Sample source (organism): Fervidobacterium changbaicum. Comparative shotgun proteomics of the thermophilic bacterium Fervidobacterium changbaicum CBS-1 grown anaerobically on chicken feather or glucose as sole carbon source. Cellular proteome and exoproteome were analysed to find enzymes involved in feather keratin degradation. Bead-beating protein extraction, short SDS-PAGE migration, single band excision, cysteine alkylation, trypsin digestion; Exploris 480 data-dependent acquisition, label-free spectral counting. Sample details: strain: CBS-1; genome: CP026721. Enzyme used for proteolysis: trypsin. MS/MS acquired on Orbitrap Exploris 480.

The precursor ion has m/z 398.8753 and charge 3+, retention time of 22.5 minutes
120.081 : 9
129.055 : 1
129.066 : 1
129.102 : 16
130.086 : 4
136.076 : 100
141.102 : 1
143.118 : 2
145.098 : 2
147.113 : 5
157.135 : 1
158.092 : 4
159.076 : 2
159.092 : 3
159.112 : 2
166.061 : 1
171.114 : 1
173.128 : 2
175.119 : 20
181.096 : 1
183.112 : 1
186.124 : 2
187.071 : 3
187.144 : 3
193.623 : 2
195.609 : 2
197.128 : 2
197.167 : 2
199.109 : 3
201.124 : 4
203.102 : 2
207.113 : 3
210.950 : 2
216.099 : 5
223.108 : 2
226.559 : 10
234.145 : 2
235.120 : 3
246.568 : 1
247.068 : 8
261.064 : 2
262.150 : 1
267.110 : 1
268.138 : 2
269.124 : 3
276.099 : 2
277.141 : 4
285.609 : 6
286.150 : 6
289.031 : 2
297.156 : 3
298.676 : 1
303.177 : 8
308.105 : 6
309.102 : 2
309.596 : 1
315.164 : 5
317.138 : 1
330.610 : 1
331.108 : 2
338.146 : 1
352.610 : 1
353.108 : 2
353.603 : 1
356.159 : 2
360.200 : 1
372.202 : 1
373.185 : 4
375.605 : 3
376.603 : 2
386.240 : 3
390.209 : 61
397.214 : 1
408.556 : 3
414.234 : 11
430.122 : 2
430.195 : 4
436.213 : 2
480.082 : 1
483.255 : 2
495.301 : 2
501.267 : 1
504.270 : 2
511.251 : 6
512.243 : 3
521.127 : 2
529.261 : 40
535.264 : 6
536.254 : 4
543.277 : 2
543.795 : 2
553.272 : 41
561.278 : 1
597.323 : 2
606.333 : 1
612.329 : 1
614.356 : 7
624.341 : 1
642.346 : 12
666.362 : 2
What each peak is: 175.119 = y(1) +R | 303.177 = y(2) +Q | 390.209 = y(3) +S | 195.609 = y(3)²⁺ | 553.272 = y(4) +Y | 277.141 = y(4)²⁺ | 666.362 = y(5) +I | 186.124 = b(2) +KG | 315.164 = b(3) +E | 414.234 = b(4) +V | 529.261 = b(5) +D | 642.346 = b(6) +I | 158.092 = y(1)-NH3 | 286.150 = y(2)-NH3 | 372.202 = y(3)-H2O | 373.185 = y(3)-NH3 | 535.264 = y(4)-H2O | 297.156 = b(3)-H2O | 199.109 = b(4)-NH3²⁺ | 511.251 = b(5)-H2O | 624.341 = b(6)-H2O | 386.240 = a(4) | 501.267 = a(5) | 159.076 = internal-GE-CO | 187.071 = internal-GE | 216.099 = internal-SQ | 136.076 = Y immonium
Leading candidate: KGEVDIYSQR (99%)
Precursor error: +0.0 ppm | Share of listed intensity explained: 65% | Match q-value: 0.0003 | Protein's organism: Fervidobacterium changbaicum | Measured neutral mass: 1193.604 Da | Peptide ends: one end was not made by the enzyme